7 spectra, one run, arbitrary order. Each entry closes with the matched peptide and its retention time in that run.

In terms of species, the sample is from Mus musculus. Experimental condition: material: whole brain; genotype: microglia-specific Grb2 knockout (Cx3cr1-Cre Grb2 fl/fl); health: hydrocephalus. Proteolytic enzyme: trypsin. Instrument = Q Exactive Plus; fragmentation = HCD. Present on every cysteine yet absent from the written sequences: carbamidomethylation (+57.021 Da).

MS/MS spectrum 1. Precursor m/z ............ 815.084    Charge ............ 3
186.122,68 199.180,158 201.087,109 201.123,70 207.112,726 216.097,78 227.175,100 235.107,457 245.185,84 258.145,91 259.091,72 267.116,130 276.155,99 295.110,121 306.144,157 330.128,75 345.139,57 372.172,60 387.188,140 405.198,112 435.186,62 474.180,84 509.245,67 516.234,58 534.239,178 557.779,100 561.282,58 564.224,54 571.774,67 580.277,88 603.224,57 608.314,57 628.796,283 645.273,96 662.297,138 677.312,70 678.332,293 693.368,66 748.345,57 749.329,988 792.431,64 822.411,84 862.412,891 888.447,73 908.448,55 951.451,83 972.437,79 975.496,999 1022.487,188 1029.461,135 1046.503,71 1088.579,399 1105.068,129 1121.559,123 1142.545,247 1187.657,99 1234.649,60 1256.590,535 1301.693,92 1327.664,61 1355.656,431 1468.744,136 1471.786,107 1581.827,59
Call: AYAEELASHGLNVILISQEEEK, probability 0.99
Peaks accounted for:
186.122,68(?) 199.180,158(internal-IL-CO) 201.087,109(internal-AE) 201.123,70(internal-IS) 207.112,726(a2) 216.097,78(internal-SQ) 227.175,100(internal-IL) 235.107,457(b2) 245.185,84(?) 258.145,91(y2-H2O) 259.091,72(internal-EE) 267.116,130(?) 276.155,99(y2) 295.110,121(?) 306.144,157(b3) 330.128,75(internal-AEE) 345.139,57(internal-SQE) 372.172,60(?) 387.188,140(y3-H2O) 405.198,112(y3) 435.186,62(b4) 474.180,84(internal-SQEE) 509.245,67(?) 516.234,58(?) 534.239,178(y4) 557.779,100(?) 561.282,58(?) 564.224,54(b5) 571.774,67(b11^2) 580.277,88(?) 603.224,57(?) 608.314,57(?) 628.796,283(b12^2) 645.273,96(y5-NH3) 662.297,138(y5) 677.312,70(b6) 678.332,293(b13^2) 693.368,66(?) 748.345,57(b7) 749.329,988(y6) 792.431,64(?) 822.411,84(?) 862.412,891(y7) 888.447,73(?) 908.448,55(?) 951.451,83(?) 972.437,79(b9) 975.496,999(y8) 1022.487,188(?) 1029.461,135(b10) 1046.503,71(?) 1088.579,399(y9) 1105.068,129(y20^2) 1121.559,123(?) 1142.545,247(b11) 1187.657,99(y10) 1234.649,60(?) 1256.590,535(b12) 1301.693,92(y11) 1327.664,61(a13) 1355.656,431(b13) 1468.744,136(b14) 1471.786,107(y13) 1581.827,59(b15)
RT (min): 128.1

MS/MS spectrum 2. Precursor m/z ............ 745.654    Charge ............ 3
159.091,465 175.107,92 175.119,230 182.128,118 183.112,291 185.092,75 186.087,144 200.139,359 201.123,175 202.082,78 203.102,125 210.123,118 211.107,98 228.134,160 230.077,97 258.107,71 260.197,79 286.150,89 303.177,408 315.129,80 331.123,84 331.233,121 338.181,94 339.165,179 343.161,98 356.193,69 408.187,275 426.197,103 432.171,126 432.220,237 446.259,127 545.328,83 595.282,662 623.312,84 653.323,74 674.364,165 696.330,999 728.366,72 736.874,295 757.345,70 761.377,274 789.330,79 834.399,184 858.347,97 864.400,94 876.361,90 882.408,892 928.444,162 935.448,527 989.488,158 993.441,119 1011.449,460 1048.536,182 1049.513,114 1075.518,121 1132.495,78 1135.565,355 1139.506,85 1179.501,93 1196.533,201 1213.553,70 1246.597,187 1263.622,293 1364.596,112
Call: TTNDLEDSYGQEWTYEQR, probability 0.99
Peaks accounted for:
159.091,465(immonium W) 175.107,92(a2) 175.119,230(y1) 182.128,118(?) 183.112,291(?) 185.092,75(b2-H2O) 186.087,144(internal-GQ) 200.139,359(?) 201.123,175(?) 202.082,78(internal-ND-CO) 203.102,125(b2) 210.123,118(?) 211.107,98(?) 228.134,160(?) 230.077,97(internal-ND) 258.107,71(internal-QE) 260.197,79(?) 286.150,89(y2-NH3) 303.177,408(y2) 315.129,80(internal-GQE) 331.123,84(internal-TND) 331.233,121(?) 338.181,94(?) 339.165,179(?) 343.161,98(internal-NDL) 356.193,69(?) 408.187,275(?) 426.197,103(?) 432.171,126(b4) 432.220,237(y3) 446.259,127(?) 545.328,83(?) 595.282,662(y4) 623.312,84(?) 653.323,74(?) 674.364,165(?) 696.330,999(y5) 728.366,72(?) 736.874,295(?) 757.345,70(?) 761.377,274(?) 789.330,79(b7) 834.399,184(?) 858.347,97(b8-H2O) 864.400,94(y6-H2O) 876.361,90(b8) 882.408,892(y6) 928.444,162(?) 935.448,527(?) 989.488,158(?) 993.441,119(y7-H2O) 1011.449,460(y7) 1048.536,182(?) 1049.513,114(?) 1075.518,121(?) 1132.495,78(?) 1135.565,355(?) 1139.506,85(y8) 1179.501,93(y9-NH3) 1196.533,201(y9) 1213.553,70(?) 1246.597,187(?) 1263.622,293(?) 1364.596,112(?)
Probably co-isolated: QVQSLTCEVDALK, charge 2, m/z 745.88; its peaks: b2 228.134, y2 260.197, y3 331.233, b3 356.193, y4 446.259, y5 545.328, y7 834.399, y8 935.448, y9 1048.536, y10 1135.565, y11 1263.622
RT (min): 86.2

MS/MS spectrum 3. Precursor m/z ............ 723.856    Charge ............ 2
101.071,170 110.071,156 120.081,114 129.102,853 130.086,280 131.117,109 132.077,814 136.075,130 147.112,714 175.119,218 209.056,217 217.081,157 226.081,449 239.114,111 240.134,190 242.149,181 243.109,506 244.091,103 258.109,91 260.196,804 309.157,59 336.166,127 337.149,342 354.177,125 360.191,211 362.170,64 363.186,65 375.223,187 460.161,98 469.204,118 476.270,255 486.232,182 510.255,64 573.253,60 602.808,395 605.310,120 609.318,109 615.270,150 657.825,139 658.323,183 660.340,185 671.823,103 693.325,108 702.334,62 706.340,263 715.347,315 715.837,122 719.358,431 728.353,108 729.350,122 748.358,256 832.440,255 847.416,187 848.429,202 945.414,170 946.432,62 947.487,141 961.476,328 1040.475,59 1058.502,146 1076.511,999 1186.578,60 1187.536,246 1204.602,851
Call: NQKDEINETDLK, probability 0.99
Peaks accounted for:
101.071,170(immonium Q) 110.071,156(?) 120.081,114(?) 129.102,853(y1-H2O) 130.086,280(y1-NH3) 131.117,109(?) 132.077,814(?) 136.075,130(?) 147.112,714(y1) 175.119,218(?) 209.056,217(?) 217.081,157(internal-TD) 226.081,449(b2-NH3) 239.114,111(?) 240.134,190(?) 242.149,181(?) 243.109,506(b2) 244.091,103(internal-NE) 258.109,91(?) 260.196,804(y2) 309.157,59(?) 336.166,127(?) 337.149,342(?) 354.177,125(b3-NH3) 360.191,211(?) 362.170,64(?) 363.186,65(?) 375.223,187(y3) 460.161,98(?) 469.204,118(b4-NH3) 476.270,255(y4) 486.232,182(b4) 510.255,64(?) 573.253,60(?) 602.808,395(y10^2) 605.310,120(y5) 609.318,109(?) 615.270,150(b5) 657.825,139(y11-H2O^2) 658.323,183(y11-NH3^2) 660.340,185(?) 671.823,103(?) 693.325,108(?) 702.334,62(y6-NH3) 706.340,263(?) 715.347,315(parent-NH3^2) 715.837,122(?) 719.358,431(y6) 728.353,108(b6) 729.350,122(?) 748.358,256(?) 832.440,255(y7) 847.416,187(?) 848.429,202(?) 945.414,170(?) 946.432,62(?) 947.487,141(?) 961.476,328(y8) 1040.475,59(?) 1058.502,146(y9-H2O) 1076.511,999(y9) 1186.578,60(y10-H2O) 1187.536,246(?) 1204.602,851(y10)
RT (min): 34.1

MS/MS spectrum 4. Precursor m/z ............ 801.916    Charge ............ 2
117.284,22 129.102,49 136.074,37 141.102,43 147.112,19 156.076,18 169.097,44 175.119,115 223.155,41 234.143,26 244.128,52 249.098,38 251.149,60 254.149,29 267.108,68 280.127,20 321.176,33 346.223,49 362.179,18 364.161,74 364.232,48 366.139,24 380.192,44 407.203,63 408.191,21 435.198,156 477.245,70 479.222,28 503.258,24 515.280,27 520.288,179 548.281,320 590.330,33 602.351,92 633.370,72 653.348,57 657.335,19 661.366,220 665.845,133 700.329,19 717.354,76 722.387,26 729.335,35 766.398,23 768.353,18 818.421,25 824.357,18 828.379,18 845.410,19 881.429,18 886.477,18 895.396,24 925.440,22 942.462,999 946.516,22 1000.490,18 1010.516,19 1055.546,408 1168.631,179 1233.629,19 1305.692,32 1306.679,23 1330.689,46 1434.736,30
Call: APEHIIPQPTQTDR, probability 0.99
Peaks accounted for:
117.284,22(?) 129.102,49(?) 136.074,37(?) 141.102,43(a2) 147.112,19(?) 156.076,18(?) 169.097,44(b2) 175.119,115(y1) 223.155,41(internal-HI-CO) 234.143,26(?) 244.128,52(?) 249.098,38(internal-EH-H2O) 251.149,60(internal-HI) 254.149,29(?) 267.108,68(internal-EH) 280.127,20(b3-H2O) 321.176,33(?) 346.223,49(?) 362.179,18(internal-EHI-H2O) 364.161,74(internal-PEH) 364.232,48(internal-HII) 366.139,24(?) 380.192,44(internal-EHI) 407.203,63(a4) 408.191,21(?) 435.198,156(b4) 477.245,70(internal-PEHI) 479.222,28(?) 503.258,24(?) 515.280,27(?) 520.288,179(a5) 548.281,320(b5) 590.330,33(internal-PEHII) 602.351,92(?) 633.370,72(a6) 653.348,57(y11^2) 657.335,19(?) 661.366,220(b6) 665.845,133(?) 700.329,19(y6-NH3) 717.354,76(y6) 722.387,26(?) 729.335,35(?) 766.398,23(y13^2) 768.353,18(?) 818.421,25(?) 824.357,18(?) 828.379,18(y7-NH3) 845.410,19(y7) 881.429,18(?) 886.477,18(b8) 895.396,24(?) 925.440,22(y8-NH3) 942.462,999(y8) 946.516,22(?) 1000.490,18(?) 1010.516,19(?) 1055.546,408(y9) 1168.631,179(y10) 1233.629,19(?) 1305.692,32(y11) 1306.679,23(?) 1330.689,46(?) 1434.736,30(y12)
RT (min): 48.8

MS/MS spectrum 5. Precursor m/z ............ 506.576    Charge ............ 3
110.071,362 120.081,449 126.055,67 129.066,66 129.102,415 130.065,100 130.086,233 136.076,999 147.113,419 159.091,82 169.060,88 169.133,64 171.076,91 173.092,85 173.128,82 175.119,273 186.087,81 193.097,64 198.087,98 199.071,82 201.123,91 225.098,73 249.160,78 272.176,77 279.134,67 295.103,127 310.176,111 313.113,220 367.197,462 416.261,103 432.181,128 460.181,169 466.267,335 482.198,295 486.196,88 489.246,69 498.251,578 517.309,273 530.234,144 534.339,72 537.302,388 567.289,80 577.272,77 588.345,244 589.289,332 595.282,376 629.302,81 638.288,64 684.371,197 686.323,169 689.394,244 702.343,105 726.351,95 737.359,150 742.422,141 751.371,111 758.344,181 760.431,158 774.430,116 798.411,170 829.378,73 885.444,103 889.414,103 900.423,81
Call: GQGWTVYHPTSER, probability 0.99
Peaks accounted for:
110.071,362(immonium H) 120.081,449(?) 126.055,67(?) 129.066,66(?) 129.102,415(?) 130.065,100(?) 130.086,233(?) 136.076,999(immonium Y) 147.113,419(?) 159.091,82(immonium W) 169.060,88(b2-NH3) 169.133,64(?) 171.076,91(?) 173.092,85(?) 173.128,82(?) 175.119,273(y1) 186.087,81(b2) 193.097,64(?) 198.087,98(?) 199.071,82(?) 201.123,91(?) 225.098,73(b3-H2O) 249.160,78(?) 272.176,77(?) 279.134,67(?) 295.103,127(?) 310.176,111(?) 313.113,220(?) 367.197,462(?) 416.261,103(?) 432.181,128(?) 460.181,169(?) 466.267,335(?) 482.198,295(?) 486.196,88(?) 489.246,69(?) 498.251,578(?) 517.309,273(?) 530.234,144(b5) 534.339,72(?) 537.302,388(?) 567.289,80(?) 577.272,77(?) 588.345,244(?) 589.289,332(y5) 595.282,376(?) 629.302,81(b6) 638.288,64(?) 684.371,197(?) 686.323,169(?) 689.394,244(?) 702.343,105(?) 726.351,95(y6) 737.359,150(?) 742.422,141(?) 751.371,111(?) 758.344,181(?) 760.431,158(?) 774.430,116(?) 798.411,170(?) 829.378,73(?) 885.444,103(?) 889.414,103(y7) 900.423,81(?)
RT (min): 53.7

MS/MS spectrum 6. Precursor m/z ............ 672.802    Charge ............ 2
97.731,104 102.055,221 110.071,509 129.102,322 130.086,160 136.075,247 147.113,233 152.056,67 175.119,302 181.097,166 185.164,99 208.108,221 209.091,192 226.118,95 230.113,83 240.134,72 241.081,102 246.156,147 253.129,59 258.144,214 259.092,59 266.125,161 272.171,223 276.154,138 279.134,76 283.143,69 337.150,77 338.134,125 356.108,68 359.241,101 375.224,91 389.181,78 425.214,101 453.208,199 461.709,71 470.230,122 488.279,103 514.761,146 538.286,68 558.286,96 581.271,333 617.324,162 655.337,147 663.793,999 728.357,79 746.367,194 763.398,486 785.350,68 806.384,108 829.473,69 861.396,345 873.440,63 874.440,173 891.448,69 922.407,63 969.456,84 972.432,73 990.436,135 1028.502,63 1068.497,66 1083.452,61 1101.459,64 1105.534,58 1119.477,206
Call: QPEEDEEELAR, probability 0.99
Peaks accounted for:
97.731,104(?) 102.055,221(immonium E) 110.071,509(?) 129.102,322(?) 130.086,160(?) 136.075,247(?) 147.113,233(?) 152.056,67(?) 175.119,302(y1) 181.097,166(?) 185.164,99(?) 208.108,221(b2-H2O) 209.091,192(b2-NH3) 226.118,95(b2) 230.113,83(?) 240.134,72(?) 241.081,102(?) 246.156,147(y2) 253.129,59(?) 258.144,214(?) 259.092,59(?) 266.125,161(?) 272.171,223(?) 276.154,138(?) 279.134,76(?) 283.143,69(?) 337.150,77(b3-H2O) 338.134,125(b3-NH3) 356.108,68(?) 359.241,101(y3) 375.224,91(?) 389.181,78(?) 425.214,101(?) 453.208,199(?) 461.709,71(?) 470.230,122(?) 488.279,103(y4) 514.761,146(?) 538.286,68(?) 558.286,96(?) 581.271,333(?) 617.324,162(y5) 655.337,147(?) 663.793,999(parent-H2O^2) 728.357,79(y6-H2O) 746.367,194(y6) 763.398,486(?) 785.350,68(?) 806.384,108(?) 829.473,69(?) 861.396,345(y7) 873.440,63(?) 874.440,173(?) 891.448,69(?) 922.407,63(?) 969.456,84(?) 972.432,73(y8-H2O) 990.436,135(y8) 1028.502,63(?) 1068.497,66(?) 1083.452,61(?) 1101.459,64(y9-H2O) 1105.534,58(?) 1119.477,206(y9)
RT (min): 34.6

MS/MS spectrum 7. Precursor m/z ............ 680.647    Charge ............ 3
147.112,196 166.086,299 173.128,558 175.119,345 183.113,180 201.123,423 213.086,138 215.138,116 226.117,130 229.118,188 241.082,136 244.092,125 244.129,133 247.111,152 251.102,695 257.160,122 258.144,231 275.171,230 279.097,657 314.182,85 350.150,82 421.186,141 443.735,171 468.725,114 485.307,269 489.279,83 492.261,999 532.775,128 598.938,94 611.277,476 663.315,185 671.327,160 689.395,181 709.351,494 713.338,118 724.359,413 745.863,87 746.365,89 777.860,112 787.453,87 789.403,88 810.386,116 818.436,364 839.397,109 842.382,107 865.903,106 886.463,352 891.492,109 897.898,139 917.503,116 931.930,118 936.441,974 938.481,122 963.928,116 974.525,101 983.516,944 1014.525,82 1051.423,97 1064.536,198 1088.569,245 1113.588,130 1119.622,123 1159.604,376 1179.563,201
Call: LDQEEM(ox)VDKPDIGSYER, probability 0.99
Peaks accounted for:
147.112,196(?) 166.086,299(?) 173.128,558(?) 175.119,345(y1) 183.113,180(?) 201.123,423(a2) 213.086,138(?) 215.138,116(?) 226.117,130(?) 229.118,188(b2) 241.082,136(?) 244.092,125(?) 244.129,133(?) 247.111,152(?) 251.102,695(?) 257.160,122(?) 258.144,231(internal-IGS) 275.171,230(?) 279.097,657(?) 314.182,85(?) 350.150,82(?) 421.186,141(?) 443.735,171(?) 468.725,114(y8^2) 485.307,269(?) 489.279,83(?) 492.261,999(?) 532.775,128(y9^2) 598.938,94(?) 611.277,476(y5) 663.315,185(?) 671.327,160(?) 689.395,181(?) 709.351,494(?) 713.338,118(y12^2) 724.359,413(y6) 745.863,87(y13-CH4SO^2) 746.365,89(y13-CH4SO^2 13C) 777.860,112(y13^2) 787.453,87(?) 789.403,88(?) 810.386,116(y14-CH4SO^2) 818.436,364(?) 839.397,109(y7) 842.382,107(y14^2) 865.903,106(?) 886.463,352(?) 891.492,109(?) 897.898,139(y15-NH3^2) 917.503,116(?) 931.930,118(y16-CH4SO^2) 936.441,974(y8) 938.481,122(?) 963.928,116(y16^2) 974.525,101(?) 983.516,944(?) 1014.525,82(?) 1051.423,97(?) 1064.536,198(y9) 1088.569,245(?) 1113.588,130(?) 1119.622,123(?) 1159.604,376(?) 1179.563,201(y10)
RT (min): 58.8